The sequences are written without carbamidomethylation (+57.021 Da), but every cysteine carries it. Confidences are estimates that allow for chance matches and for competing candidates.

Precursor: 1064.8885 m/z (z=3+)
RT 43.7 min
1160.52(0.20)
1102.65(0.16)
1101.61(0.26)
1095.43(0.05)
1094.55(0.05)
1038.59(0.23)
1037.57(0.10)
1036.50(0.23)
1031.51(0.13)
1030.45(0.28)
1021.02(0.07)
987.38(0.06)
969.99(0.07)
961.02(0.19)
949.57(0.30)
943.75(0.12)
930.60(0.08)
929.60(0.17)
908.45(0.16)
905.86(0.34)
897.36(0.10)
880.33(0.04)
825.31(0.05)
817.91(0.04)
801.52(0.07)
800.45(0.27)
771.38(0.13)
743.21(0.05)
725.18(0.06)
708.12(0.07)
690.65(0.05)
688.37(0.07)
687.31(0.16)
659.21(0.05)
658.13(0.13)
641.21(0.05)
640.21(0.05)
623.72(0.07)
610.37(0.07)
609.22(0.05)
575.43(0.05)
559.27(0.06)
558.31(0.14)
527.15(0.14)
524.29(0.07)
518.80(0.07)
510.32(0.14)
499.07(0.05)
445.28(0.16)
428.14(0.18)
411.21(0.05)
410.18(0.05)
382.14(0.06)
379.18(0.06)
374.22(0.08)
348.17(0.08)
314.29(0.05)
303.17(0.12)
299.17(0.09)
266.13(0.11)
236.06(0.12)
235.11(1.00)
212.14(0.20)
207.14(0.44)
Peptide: YALPNSEVMIHQPLGGAQGQATEIEIAAKR
ID confidence: near certain
Competing matches: none in contention
Molecular formula: C139H226N40O44S
Precursor error: +1.2 ppm
Protein: ATP-dependent Clp protease proteolytic subunit (clpP, P80244)
Residues: 113-142
Protein's organism: Bacillus subtilis
Measured neutral mass: 3191.644 Da
Residues the ladder does not order: Y1-A2, P4-V8, I10-Q12, P13-Q20, K29-R30
Interpreted peaks: y2 303.17, y3 374.22, y4 445.28, y5 558.31, y6 687.31, y7 800.45, y8 929.60, y9 1030.45, y10 1101.61, y18(2+) 905.86, y21(2+) 1094.55, y22(2+) 1160.52, y27(3+) 949.57, b2 235.11, b3 348.17, a2 207.14, y4-NH3 or b4-NH3 428.14, y6+i 688.37, y7+i 801.52, y8+i 930.60, y9+i 1031.51, y10+i 1102.65

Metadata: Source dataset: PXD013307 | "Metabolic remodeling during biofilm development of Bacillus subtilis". Sample origin: Bacillus subtilis subsp. subtilis NCIB 3610 = ATCC 6051 = DSM 10. Experimental condition: strain: NCIB 3610; material: pellicle biofilm cells; time: 28 h. Enzymatic digestion was performed using trypsin. These are HCD spectra. Fragment m/z values are accurate only to about 0.5.